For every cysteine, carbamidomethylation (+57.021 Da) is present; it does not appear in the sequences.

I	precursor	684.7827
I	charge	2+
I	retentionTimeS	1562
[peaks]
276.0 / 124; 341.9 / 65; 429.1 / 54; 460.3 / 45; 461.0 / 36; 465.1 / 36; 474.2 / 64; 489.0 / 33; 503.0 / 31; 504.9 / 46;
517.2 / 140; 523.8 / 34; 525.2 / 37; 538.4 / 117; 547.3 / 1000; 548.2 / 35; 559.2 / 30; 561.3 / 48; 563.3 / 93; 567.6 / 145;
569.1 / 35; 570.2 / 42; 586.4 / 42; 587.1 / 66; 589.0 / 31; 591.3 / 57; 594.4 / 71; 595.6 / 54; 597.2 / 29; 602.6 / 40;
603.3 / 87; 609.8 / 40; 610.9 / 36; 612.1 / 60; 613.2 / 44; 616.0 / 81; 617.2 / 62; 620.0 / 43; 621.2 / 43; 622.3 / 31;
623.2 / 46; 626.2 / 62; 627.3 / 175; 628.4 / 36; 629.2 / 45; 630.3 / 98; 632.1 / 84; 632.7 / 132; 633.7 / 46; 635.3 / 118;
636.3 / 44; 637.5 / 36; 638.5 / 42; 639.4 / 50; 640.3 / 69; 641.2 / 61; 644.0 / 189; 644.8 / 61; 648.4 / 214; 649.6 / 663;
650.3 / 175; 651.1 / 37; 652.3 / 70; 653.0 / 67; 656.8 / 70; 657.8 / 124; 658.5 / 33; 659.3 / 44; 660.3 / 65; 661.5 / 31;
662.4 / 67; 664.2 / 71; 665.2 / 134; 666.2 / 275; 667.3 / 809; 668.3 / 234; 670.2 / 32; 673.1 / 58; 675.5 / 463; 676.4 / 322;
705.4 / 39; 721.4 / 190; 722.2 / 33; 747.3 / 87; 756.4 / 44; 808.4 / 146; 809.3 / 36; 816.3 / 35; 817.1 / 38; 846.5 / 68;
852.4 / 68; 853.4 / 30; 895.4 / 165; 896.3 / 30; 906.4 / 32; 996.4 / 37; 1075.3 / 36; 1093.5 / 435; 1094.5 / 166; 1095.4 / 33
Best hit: DCPTSSGFGGGGGGR [0.99]
PTMs: only the fixed ones
Theoretical neutral mass: 1367.5524 Da
Mass error: -1.2 ppm
Backbone bonds with an ion: 8 of 14
Observed mass: 1367.551 Da
Assigned peaks:
  276.0 b2
  460.3 y6
  474.2 b4
  517.2 y7
  538.4 y13-H2O++
  547.3 y13++
  561.3 b5
  627.3 y14++
  630.3 b6-H2O
  675.5 precursor-H2O++
  721.4 y9
  722.2 y9 13C
  808.4 y10
  809.3 y10 13C
  852.4 b8
  853.4 b8 13C
  895.4 y11
  896.3 y11 13C
  996.4 y12
  1093.5 y13
  1094.5 y13 13C

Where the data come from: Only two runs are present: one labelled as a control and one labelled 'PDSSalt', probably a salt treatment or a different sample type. Proteins were proteolysed with trypsin. Precursor fragmentation: CID. Fragment m/z values are accurate only to about 0.5.